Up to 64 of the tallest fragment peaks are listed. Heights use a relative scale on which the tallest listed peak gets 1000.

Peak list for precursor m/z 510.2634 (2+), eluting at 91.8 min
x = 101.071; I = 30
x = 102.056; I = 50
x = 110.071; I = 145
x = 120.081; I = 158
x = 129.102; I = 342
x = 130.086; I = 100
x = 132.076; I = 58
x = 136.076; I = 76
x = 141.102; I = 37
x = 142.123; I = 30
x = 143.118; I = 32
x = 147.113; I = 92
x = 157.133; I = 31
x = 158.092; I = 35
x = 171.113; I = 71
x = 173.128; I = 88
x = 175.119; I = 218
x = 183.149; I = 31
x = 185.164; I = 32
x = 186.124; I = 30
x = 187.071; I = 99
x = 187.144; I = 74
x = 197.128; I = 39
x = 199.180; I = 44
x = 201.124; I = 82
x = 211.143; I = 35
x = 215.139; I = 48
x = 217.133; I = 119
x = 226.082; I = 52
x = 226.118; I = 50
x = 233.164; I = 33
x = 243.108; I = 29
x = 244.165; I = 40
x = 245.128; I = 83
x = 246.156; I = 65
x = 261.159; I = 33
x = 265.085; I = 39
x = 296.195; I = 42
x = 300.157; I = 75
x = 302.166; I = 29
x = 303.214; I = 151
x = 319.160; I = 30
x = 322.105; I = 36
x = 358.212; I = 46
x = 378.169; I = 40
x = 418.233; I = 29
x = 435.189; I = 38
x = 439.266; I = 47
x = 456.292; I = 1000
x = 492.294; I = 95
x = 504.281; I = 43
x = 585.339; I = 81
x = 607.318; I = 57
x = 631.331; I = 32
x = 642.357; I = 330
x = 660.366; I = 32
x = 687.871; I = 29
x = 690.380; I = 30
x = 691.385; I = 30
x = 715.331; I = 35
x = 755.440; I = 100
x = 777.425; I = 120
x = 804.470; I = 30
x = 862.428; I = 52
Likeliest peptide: LC[Trioxidation]LGEPLAR
Chance of being right: 90%
Mods: trioxidation on C2; Calculated monoisotopic mass: 1018.5117 Da; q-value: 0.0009; Measured neutral mass: 1018.512 Da; Order taken from the database: L1-C2, P6-L7
Identified fragments: y4 456.292, y6 642.357, y1 175.119, y7 755.440, y5 585.339, int. LGE 300.157, y2 246.156, imm E 102.056, y4-17 439.266, b3 378.169, b2 265.085, b4 435.189, int. C[Trioxidation]LG 322.105, y1-17 158.092

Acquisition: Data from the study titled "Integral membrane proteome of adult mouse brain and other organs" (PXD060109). Taxonomy: Mus musculus. Experimental condition: genotype: wild type; material: lung; extract: integral membrane fraction (carbonate-extracted); time: adult. The peptides result from digestion with trypsin.